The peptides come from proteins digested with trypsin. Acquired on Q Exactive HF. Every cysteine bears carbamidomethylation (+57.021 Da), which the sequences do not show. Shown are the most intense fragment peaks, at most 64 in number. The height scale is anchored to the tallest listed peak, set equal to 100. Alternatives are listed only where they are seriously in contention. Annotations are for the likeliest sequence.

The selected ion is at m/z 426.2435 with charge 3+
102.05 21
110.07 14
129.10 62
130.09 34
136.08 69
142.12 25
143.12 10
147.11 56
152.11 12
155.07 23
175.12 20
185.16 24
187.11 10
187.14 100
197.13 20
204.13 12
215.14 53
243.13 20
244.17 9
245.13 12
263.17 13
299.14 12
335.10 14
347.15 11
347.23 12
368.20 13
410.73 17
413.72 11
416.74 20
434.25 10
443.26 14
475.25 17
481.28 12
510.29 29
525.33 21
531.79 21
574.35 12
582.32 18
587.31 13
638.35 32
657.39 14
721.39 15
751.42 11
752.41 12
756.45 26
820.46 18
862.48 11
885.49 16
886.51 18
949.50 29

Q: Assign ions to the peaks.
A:
- 147.11: y1
- 574.35: y5
- 721.39: y6
- 820.46: y7
- 410.73: y7^2+
- 949.50: y8
- 475.25: y8^2+
- 531.79: y9^2+
- 582.32: y10^2+
- 215.14: b2
- 129.10: y1-H2O
- 130.09: y1-NH3
- 657.39: y6-CH4SO
- 443.26: y8-CH4SO^2+
- 197.13: b2-H2O
- 187.14: a2
- 102.05: immonium E

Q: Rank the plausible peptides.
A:
* LTIEVM(ox)KEAVK	0.99

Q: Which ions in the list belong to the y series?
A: y1, y5, y6, y7, y8, y9 and y10.